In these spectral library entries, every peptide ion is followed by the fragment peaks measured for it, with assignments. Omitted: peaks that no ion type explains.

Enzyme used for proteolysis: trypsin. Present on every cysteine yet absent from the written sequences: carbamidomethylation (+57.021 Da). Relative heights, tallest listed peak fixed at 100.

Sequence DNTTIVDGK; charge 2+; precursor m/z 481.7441
204.134,100 y2
319.161,61 y3
230.077,56 b2
418.229,53 y4
531.314,47 y5
632.361,39 y6
88.039,31 a1
733.408,23 y7
129.102,19 y1-H2O
213.051,18 b2-NH3
202.082,15 a2
212.066,14 b2-H2O
84.081,13 imm. K-NH3
86.096,12 imm. L/I
147.113,11 y1
215.139,9 internal-TI
74.060,9 imm. T
186.124,9 y2-H2O
313.114,8 b3-H2O
400.219,8 y4-H2O
414.161,8 b4-H2O
185.092,8 internal-TT-H2O
301.150,6 y3-H2O
415.719,6 y8-NH3 2+
187.144,6 internal-TI-CO
130.086,6 y1-NH3
715.397,6 y7-H2O
87.055,5 imm. N
72.081,5 imm. V
358.205,5 y7-H2O 2+
331.124,5 b3
175.107,3 internal-TT-CO
187.108,3 y2-NH3
203.103,3 internal-TT
415.226,3 y8-H2O 2+
473.231,2 precursor-NH3 2+
213.160,2 internal-IV
328.188,2 internal-IVD
Estimated probability: 99%